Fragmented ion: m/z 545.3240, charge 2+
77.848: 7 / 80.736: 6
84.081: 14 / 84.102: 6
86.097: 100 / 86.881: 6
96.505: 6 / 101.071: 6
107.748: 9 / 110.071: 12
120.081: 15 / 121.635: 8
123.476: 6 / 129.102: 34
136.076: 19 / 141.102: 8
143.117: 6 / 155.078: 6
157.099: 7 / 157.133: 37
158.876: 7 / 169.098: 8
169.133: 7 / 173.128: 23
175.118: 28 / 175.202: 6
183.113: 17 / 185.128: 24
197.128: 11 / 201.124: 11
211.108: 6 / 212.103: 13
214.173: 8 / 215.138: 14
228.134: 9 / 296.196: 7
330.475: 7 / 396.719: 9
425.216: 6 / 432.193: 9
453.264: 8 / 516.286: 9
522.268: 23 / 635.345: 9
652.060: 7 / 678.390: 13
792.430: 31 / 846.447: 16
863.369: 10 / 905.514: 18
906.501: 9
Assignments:
175.118  y1
678.390  y5
792.430  y6
396.719  y6^2
905.514  y7
453.264  y7^2
185.128  b2
157.133  a2
228.134  LN internal
84.081  imm. K-NH3
86.097  imm. L/I
120.081  imm. F
Likeliest peptide: ALLNEFVKR, strong
Formula: C50H84N14O13
Mass error: -0.7 ppm
From protein: Succinate--CoA ligase [ADP-forming] subunit alpha, mitochondrial (ASPBRDRAFT_132758, A0A1L9UAY3)
Protein positions: 321-329
Order taken from the database: A1-L2, E5-K8

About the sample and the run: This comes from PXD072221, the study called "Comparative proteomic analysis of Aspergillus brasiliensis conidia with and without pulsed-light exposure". Origin (species): Aspergillus brasiliensis CBS 101740. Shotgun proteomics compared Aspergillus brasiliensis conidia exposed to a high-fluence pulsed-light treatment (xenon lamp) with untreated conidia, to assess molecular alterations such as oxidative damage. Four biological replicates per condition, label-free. Sample conditions: strain: CBS 101740; material: conidia; treatment: pulsed light; dose: 1.24 J/cm2. Protease: trypsin. The spectra were recorded on Q Exactive HF.